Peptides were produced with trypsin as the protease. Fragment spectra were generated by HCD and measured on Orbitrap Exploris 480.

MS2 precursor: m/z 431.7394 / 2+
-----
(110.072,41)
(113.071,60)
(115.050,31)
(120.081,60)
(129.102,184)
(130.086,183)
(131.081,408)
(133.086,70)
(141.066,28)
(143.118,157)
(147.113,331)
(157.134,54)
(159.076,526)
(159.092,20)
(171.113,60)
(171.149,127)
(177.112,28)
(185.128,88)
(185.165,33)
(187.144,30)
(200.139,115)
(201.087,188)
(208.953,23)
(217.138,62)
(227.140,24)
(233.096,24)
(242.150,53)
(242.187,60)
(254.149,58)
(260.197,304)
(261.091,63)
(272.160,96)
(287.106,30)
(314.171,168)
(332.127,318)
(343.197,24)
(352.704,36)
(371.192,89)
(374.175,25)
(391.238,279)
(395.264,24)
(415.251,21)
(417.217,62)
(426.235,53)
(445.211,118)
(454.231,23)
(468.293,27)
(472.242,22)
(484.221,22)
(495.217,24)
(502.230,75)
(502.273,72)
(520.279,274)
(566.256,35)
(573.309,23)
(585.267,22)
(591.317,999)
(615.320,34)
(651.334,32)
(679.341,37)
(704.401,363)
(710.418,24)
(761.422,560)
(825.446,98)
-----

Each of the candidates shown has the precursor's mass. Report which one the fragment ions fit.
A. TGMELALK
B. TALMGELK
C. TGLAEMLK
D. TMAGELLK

Option C: TGLAEMLK.

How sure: 99%
Explained peaks: 147.113 [y1], 260.197 [y2], 391.238 [y3], 520.279 [y4], 591.317 [y5], 704.401 [y6], 352.704 [y6++], 761.422 [y7], 159.076 [b2], 272.160 [b3], 343.197 [b4], 472.242 [b5], 129.102 [y1-H2O], 130.086 [y1-NH3], 242.187 [y2-H2O], 502.273 [y4-H2O], 573.309 [y5-H2O], 141.066 [b2-H2O], 254.149 [b3-H2O], 454.231 [b5-H2O], 585.267 [b6-H2O], 131.081 [a2], 143.118 [int. GL-CO], 157.134 [int. LA-CO], 171.113 [int. GL], 185.128 [int. LA], 201.087 [int. AE], 233.096 [int. EM-CO], 242.150 [int. GLA], 261.091 [int. EM], 314.171 [int. LAE], 332.127 [int. AEM], 371.192 [int. GLAE], 374.175 [int. EML], 445.211 [int. LAEM]